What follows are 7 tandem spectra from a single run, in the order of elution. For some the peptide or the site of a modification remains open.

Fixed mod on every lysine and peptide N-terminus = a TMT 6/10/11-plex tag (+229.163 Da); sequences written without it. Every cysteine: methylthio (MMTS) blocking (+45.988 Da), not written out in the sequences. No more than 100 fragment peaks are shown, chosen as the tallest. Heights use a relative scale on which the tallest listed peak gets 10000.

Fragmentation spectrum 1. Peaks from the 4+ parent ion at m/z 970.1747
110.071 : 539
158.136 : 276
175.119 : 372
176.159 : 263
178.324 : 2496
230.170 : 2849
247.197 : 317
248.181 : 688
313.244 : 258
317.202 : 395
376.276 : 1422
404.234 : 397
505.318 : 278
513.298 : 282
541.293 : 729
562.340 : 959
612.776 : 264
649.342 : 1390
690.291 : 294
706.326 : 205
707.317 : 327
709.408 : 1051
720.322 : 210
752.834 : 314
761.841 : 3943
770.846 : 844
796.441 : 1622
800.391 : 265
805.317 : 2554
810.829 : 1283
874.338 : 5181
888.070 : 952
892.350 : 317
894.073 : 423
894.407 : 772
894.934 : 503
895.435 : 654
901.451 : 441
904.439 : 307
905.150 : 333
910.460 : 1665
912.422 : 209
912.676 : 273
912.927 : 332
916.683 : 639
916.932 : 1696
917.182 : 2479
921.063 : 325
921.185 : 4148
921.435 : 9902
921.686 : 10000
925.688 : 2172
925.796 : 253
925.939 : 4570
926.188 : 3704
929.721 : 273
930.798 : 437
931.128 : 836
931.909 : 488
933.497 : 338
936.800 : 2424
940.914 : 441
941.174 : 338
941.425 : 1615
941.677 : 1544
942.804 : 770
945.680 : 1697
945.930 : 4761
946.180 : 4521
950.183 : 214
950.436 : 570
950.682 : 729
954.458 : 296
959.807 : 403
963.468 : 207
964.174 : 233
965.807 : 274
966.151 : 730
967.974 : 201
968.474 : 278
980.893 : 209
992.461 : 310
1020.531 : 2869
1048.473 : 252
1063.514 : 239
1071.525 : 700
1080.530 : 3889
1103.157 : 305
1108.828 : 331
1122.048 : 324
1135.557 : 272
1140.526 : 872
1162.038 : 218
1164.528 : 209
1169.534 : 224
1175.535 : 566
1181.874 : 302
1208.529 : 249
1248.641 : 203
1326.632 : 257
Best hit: SSHCDS[Phospho]PPRSQT[Phospho]PQDTNRAEIDSHSFGEK 0.75 / SSHCDSPPRS[Phospho]QT[Phospho]PQDTNRAEIDSHSFGEK 0.15
Measured neutral mass: 3876.670 Da
Assigned peaks for the first candidate:
110.071	imm(H)
230.170	tag ion
317.202	b1
376.276	y1
404.234	b2
505.318	y2
513.298	a3
541.293	b3
562.340	y3
612.776	b9-H3PO4^2
690.291	b4
709.408	y4
720.322	b11-H3PO4^2
796.441	y5
805.317	b5
810.829	b12-H3PO4^2
874.338	b6-H3PO4
901.451	y14-H2O^2
910.460	y14^2
933.497	y6
945.680	prec-H3PO4^4
945.930	prec-H3PO4^4+i
946.180	prec-H3PO4^4+2i
967.974	y15^2
968.474	y15^2+i
980.893	b15-H3PO4^2
1020.531	y7
1071.525	y17-H2O^2
1080.530	y17^2
1122.048	y18-H3PO4^2
1135.557	y8
1162.038	y18-H2O^2
1248.641	y9

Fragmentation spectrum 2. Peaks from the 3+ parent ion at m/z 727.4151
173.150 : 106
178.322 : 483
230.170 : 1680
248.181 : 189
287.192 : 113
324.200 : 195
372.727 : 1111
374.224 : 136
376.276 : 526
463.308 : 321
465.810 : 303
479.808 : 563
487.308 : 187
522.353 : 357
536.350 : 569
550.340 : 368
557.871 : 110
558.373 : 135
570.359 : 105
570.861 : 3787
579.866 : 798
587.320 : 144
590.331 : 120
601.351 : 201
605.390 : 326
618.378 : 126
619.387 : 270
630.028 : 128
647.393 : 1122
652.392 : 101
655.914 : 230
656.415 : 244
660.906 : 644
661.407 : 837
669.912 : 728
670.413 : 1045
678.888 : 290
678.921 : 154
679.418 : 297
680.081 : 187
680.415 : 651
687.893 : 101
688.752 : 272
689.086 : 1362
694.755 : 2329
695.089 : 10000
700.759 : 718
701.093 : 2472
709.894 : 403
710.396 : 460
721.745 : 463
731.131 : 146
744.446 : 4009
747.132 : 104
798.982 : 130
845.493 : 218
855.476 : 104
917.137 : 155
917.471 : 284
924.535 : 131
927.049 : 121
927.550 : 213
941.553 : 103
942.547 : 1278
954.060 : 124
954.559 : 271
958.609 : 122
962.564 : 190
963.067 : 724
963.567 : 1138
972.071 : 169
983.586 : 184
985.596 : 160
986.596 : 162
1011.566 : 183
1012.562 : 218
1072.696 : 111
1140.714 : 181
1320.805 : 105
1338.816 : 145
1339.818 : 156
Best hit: GSLNKLS[Phospho]PTPPSSK 0.99
Matched intensity: 47%; Measured neutral mass: 2179.223 Da
Assigned peaks:
230.170	tag ion
287.192	b1
324.200	y4^2
372.727	y5^2
374.224	b2
376.276	y1
463.308	y2
479.808	b5^2
487.308	b3
536.350	b6^2
550.340	y3
570.861	b7-H3PO4^2
601.351	b4
619.387	b8-H3PO4^2
647.393	y4
669.912	b9-H3PO4^2
670.413	b9-H3PO4^2+i
694.755	prec-H3PO4^3
709.894	b9-H2O^2
710.396	b9-H2O^2+i
721.745	prec-NH3^3
744.446	y5
845.493	y6
924.535	y7-H2O
942.547	y7
958.609	b5
1011.566	y8-H3PO4
1012.562	y8-H3PO4+i
1140.714	b7-H3PO4
1338.816	b9-H3PO4
1339.818	b9-H3PO4+i

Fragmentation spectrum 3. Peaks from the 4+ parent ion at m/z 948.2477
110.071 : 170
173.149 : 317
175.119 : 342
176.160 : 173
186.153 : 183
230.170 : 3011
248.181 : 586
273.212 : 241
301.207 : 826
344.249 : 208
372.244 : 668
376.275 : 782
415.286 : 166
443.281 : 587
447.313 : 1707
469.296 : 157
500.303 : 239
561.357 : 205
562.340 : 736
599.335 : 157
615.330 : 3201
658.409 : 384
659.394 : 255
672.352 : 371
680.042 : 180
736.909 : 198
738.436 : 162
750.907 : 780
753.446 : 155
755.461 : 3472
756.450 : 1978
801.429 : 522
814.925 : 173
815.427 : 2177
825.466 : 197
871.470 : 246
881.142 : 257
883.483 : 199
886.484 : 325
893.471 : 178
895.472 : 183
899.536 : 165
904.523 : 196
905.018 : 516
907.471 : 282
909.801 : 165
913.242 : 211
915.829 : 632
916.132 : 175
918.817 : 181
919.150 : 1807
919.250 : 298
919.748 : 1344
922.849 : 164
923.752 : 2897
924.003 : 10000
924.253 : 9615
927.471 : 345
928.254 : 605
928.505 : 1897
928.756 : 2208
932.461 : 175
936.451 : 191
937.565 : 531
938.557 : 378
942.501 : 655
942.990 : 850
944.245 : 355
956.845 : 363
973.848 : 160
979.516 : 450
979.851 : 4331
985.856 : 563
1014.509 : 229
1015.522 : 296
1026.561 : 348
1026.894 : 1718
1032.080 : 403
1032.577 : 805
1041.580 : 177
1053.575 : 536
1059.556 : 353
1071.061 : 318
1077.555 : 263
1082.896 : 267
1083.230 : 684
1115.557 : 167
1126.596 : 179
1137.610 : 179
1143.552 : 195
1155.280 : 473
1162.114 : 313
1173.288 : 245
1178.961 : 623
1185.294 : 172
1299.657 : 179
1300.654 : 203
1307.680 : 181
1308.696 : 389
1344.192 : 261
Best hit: AAAGDGPSASEKEPSAPATEKDLS[Phospho]PPNAK 0.98
Matched intensity: 63%; Measured neutral mass: 3788.962 Da
Assigned peaks:
230.170	tag ion
273.212	a1
301.207	b1
344.249	a2
372.244	b2
376.275	y1
415.286	a3
443.281	b3
447.313	y2
500.303	b4
561.357	y3
615.330	b5
658.409	y4
659.394	ATEK internal
672.352	b6
738.436	y5-NH3
750.907	b12^2
755.461	y5
756.450	PATEK internal
815.427	b13^2
871.470	PATEKD internal
904.523	y13-H3PO4^2
907.471	b15^2
919.150	b22^3
923.752	prec-H3PO4^4
924.003	prec-H3PO4^4+i
924.253	prec-H3PO4^4+2i
927.471	b9
937.565	y7-H3PO4
942.990	b16^2
956.845	b23^3
1014.509	b10
1032.080	y16-H3PO4^2
1032.577	y16-H3PO4^2+i
1077.555	b19^2
1115.557	a11
1143.552	b11

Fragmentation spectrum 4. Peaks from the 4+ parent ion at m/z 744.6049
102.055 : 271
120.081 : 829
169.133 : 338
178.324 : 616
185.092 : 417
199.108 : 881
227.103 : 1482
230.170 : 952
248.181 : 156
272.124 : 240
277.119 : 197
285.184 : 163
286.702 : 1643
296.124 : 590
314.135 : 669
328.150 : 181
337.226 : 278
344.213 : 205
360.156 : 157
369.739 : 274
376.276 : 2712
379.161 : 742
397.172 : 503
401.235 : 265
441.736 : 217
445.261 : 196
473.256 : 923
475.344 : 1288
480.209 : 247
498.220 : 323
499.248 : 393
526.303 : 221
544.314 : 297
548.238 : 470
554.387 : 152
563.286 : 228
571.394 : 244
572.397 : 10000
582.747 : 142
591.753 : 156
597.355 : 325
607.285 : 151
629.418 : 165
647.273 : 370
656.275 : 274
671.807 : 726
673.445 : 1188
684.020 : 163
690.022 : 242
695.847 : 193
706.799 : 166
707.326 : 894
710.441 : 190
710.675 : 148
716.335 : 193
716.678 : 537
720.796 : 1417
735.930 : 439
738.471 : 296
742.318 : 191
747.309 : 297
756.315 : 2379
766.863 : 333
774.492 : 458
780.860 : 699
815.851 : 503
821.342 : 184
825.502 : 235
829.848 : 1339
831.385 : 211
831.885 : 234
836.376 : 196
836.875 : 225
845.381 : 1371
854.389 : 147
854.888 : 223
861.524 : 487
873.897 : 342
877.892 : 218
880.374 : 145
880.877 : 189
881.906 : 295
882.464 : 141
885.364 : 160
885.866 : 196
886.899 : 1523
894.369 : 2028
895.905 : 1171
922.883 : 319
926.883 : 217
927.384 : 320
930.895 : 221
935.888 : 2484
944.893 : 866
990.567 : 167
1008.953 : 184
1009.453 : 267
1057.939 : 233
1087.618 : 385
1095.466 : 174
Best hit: NEPRS[Phospho]SDSEEAFETPESTTPVK 0.55 / NEPRSS[Phospho]DSEEAFETPESTTPVK 0.45
Measured neutral mass: 2974.390 Da
Assigned peaks for the first candidate:
102.055	imm(E)
120.081	imm(F)
199.108	TP internal
227.103	EP internal
230.170	tag ion
277.119	FE internal
286.702	y3^2
296.124	PES-H2O internal
314.135	PES internal
328.150	ETP internal
337.226	y4^2
344.213	b1
376.276	y1
441.736	b6-H3PO4^2
445.261	a2
473.256	b2
475.344	y2
499.248	b7-H3PO4^2
544.314	y8^2
548.238	b7^2
554.387	y3-H2O
572.397	y3
582.747	b8-H2O^2
591.753	b8^2
607.285	b9-H3PO4^2
647.273	b9-H2O^2
656.275	b9^2
671.807	b10-H3PO4^2
673.445	y4
707.326	b11-H3PO4^2
720.796	b10^2
747.309	b11-H2O^2
756.315	b11^2
774.492	y5
780.860	b12-H3PO4^2
821.342	b12-NH3^2
829.848	b12^2
845.381	b13-H3PO4^2
861.524	y6
882.464	b6-H3PO4
885.364	b13-H2O^2
885.866	b13-H2O^2+i
894.369	b13^2
895.905	b14-H3PO4^2
935.888	b14-H2O^2
944.893	b14^2
990.567	y7
1008.953	b16-H3PO4^2
1009.453	b16-H3PO4^2+i
1057.939	b16^2
1087.618	y8
1095.466	b7

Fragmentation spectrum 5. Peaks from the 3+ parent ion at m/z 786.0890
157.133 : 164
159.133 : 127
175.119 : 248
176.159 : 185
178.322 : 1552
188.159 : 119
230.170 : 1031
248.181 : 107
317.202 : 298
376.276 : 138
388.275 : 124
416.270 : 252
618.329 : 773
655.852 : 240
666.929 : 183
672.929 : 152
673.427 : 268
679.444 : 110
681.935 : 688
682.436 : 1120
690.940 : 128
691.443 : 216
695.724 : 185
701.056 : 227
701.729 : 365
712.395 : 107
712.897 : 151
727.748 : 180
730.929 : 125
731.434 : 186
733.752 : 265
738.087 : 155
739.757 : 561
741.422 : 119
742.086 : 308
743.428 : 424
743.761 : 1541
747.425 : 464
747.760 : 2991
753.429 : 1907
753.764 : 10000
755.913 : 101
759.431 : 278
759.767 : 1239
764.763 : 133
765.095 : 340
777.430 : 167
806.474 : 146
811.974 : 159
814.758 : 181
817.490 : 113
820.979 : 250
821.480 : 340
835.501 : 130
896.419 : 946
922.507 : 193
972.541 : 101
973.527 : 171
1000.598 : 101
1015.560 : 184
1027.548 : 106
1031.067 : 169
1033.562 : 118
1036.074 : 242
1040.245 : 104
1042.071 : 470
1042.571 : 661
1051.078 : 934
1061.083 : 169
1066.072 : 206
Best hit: SVSDYDGKLSS[Phospho]FKR 0.75 / SVSDYDGKLS[Phospho]SFKR 0.20
Measured neutral mass: 2355.245 Da
Assigned peaks for the first candidate:
175.119	y1
230.170	tag ion
317.202	b1
388.275	a2
416.270	b2
618.329	b4
655.852	b8^2
679.444	y3
681.935	y8-H3PO4^2
682.436	y8-H3PO4^2+i
712.395	b9^2
712.897	b9^2+i
730.929	y8^2
731.434	y8^2+i
753.429	prec-H3PO4^3
755.913	b10^2
820.979	y10-H3PO4^2
821.480	y10-H3PO4^2+i
835.501	y5-H3PO4
896.419	b6

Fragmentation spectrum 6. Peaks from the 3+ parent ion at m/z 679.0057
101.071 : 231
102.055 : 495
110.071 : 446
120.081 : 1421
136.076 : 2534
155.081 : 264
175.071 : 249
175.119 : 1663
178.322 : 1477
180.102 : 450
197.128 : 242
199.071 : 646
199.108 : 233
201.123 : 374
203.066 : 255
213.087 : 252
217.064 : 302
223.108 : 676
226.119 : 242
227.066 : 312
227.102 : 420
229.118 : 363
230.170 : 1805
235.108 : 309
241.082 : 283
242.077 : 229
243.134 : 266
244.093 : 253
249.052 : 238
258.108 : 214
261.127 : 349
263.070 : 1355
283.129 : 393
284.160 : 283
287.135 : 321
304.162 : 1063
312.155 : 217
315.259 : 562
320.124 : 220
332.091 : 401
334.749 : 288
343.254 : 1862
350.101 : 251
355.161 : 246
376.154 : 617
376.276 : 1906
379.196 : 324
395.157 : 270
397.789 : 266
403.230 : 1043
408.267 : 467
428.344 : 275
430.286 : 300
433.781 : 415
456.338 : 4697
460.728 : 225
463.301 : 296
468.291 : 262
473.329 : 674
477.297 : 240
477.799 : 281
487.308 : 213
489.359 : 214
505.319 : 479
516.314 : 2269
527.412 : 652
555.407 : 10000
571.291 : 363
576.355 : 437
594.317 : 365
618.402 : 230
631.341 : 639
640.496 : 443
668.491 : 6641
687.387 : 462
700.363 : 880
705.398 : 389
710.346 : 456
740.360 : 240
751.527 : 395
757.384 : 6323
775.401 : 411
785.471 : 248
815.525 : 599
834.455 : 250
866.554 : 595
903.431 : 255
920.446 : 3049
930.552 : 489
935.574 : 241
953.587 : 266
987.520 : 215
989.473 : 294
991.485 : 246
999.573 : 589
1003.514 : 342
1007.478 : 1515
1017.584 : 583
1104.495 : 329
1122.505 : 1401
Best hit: IIVIM[Oxidation]DSYGS[Phospho]DLVER 0.99
Matched intensity: 72%; Measured neutral mass: 2033.995 Da
Assigned peaks:
102.055	imm(E)
136.076	imm(Y)
175.071	DS-CO internal
175.119	y1
201.123	DL-CO internal
203.066	DS internal
229.118	DL internal
230.170	tag ion
261.127	IM[Oxidation] internal
263.070	M[Oxidation]D internal
287.135	y2-NH3
304.162	y2
315.259	a1
332.091	M[Oxidation]DS-H2O internal
343.254	b1
350.101	M[Oxidation]DS internal
376.154	IM[Oxidation]D internal
379.196	y7-H3PO4^2
403.230	y3
428.344	a2
456.338	b2
460.728	y8-H3PO4^2
516.314	y4
527.412	a3
555.407	b3
631.341	y5
640.496	a4
668.491	b4
700.363	y6-H3PO4
751.527	b5-CH4SO
757.384	y7-H3PO4
815.525	b5
866.554	b6-CH4SO
920.446	y8-H3PO4
930.552	b6
953.587	b7-CH4SO
999.573	b7-H2O
1007.478	y9-H3PO4
1017.584	b7
1122.505	y10-H3PO4

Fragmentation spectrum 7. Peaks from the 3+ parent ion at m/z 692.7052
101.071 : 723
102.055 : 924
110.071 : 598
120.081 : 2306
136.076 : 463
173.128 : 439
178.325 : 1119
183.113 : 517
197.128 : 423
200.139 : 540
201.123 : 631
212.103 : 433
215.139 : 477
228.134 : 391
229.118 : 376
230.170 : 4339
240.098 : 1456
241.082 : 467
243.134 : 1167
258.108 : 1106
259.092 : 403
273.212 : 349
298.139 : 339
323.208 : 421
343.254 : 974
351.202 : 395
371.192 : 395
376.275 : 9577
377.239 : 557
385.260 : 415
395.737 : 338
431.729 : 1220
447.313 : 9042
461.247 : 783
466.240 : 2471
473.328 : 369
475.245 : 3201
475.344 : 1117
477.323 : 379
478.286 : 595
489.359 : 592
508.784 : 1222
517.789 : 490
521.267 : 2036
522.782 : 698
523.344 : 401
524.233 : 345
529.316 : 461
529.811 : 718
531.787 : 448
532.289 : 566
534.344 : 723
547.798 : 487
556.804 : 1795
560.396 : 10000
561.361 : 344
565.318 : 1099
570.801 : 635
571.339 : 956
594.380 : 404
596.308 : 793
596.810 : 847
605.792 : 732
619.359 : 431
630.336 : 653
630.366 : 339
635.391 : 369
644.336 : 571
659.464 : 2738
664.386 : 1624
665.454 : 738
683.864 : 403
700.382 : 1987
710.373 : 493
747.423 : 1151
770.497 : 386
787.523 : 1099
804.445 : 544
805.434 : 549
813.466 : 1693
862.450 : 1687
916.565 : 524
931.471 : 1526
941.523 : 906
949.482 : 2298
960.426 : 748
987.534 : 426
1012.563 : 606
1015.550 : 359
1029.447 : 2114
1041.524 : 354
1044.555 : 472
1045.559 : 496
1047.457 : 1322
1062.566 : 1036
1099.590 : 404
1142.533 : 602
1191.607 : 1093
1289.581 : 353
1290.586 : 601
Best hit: FTSVT[Phospho]DSLEQVLAK 0.99
Matched intensity: 58%; Measured neutral mass: 2075.094 Da
Assigned peaks:
101.071	imm(Q)
102.055	imm(E)
120.081	imm(F)
173.128	SL-CO internal
183.113	SL-H2O internal
200.139	QV-CO internal
201.123	SL internal
215.139	LE-CO internal
228.134	QV internal
230.170	tag ion
240.098	EQ-H2O internal
243.134	LE internal
258.108	EQ internal
371.192	LEQ internal
376.275	y1
377.239	b1
447.313	y2
478.286	b2
560.396	y3
565.318	b3
659.464	y4
664.386	b4
747.423	b5-H3PO4
770.497	y5-NH3
787.523	y5
862.450	b6-H3PO4
916.565	y6
949.482	b7-H3PO4
960.426	b6
1029.447	b7-H2O
1047.457	b7
1062.566	b8-H3PO4
1142.533	b8-H2O
1191.607	b9-H3PO4
1289.581	b9

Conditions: The sample was prepared from Mus musculus. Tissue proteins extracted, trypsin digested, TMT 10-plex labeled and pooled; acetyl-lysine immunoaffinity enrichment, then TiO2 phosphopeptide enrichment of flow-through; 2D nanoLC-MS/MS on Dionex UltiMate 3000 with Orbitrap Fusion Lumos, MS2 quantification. Experimental condition: strain: C57BL/6J; material: quadriceps muscle; extract: TiO2 phosphopeptide enrichment (acetyl-lysine flow-through); sex: male; mixed groups: young, aged, aged + Corylin, pooled reference. Protease for the digest: trypsin. Mass spectrometer: Orbitrap Fusion Lumos.